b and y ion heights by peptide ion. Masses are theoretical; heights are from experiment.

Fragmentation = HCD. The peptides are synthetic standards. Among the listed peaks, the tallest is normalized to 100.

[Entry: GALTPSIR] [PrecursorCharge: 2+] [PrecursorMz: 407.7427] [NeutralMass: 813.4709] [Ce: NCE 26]
# Peak m/z, intensity, label
129.066, 6, b2
175.119, 4, y1
236.648, 19, y4(2+)
242.150, 16, b3
287.171, 5, y5(2+)
288.203, 1, y2
343.198, 12, b4
375.235, 4, y3
472.288, 100, y4
573.336, 41, y5
686.420, 15, y6

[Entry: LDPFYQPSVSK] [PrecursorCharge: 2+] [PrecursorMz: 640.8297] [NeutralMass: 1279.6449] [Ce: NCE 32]
# Peak m/z, intensity, label
147.113, 4, y1
229.118, 12, b2
234.145, 15, y2
326.171, 2, b3
333.213, 4, y3
404.714, 1, y7(2+)
420.245, 3, y4
473.239, 2, b4
478.248, 1, y8(2+)
517.298, 76, y5
526.774, 100, y9(2+)
584.288, 2, y10(2+)
636.303, 2, b5
645.357, 12, y6
764.361, 1, b6
808.420, 70, y7
955.488, 38, y8
1052.541, 23, y9
1167.568, 2, y10

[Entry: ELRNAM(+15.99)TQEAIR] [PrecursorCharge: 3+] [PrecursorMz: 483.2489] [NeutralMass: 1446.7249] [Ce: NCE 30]
# Peak m/z, intensity, label
175.119, 54, y1
243.134, 8, b2
288.203, 12, y2
292.661, 5, b5(2+)
359.240, 36, y3
366.179, 12, b6(2+)
416.703, 4, b7(2+)
488.283, 100, y4
513.278, 14, b4
584.315, 33, b5
603.306, 17, y10(2+)
616.341, 50, y5
717.389, 48, y6
731.350, 16, b6

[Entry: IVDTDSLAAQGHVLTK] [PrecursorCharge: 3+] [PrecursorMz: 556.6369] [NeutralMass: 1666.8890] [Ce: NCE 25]
# Peak m/z, intensity, label
147.113, 7, y1
213.160, 33, b2
248.160, 4, y2
328.187, 3, b3
361.245, 5, y3
427.248, 3, y8(2+)
460.313, 3, y4
462.767, 4, y9(2+)
562.825, 4, y11(2+)
597.372, 2, y5
620.338, 9, y12(2+)
631.293, 2, b6
654.393, 7, y6
670.862, 13, y13(2+)
728.376, 100, y14(2+)
777.910, 32, y15(2+)
782.452, 5, y7
853.489, 9, y8
924.526, 14, y9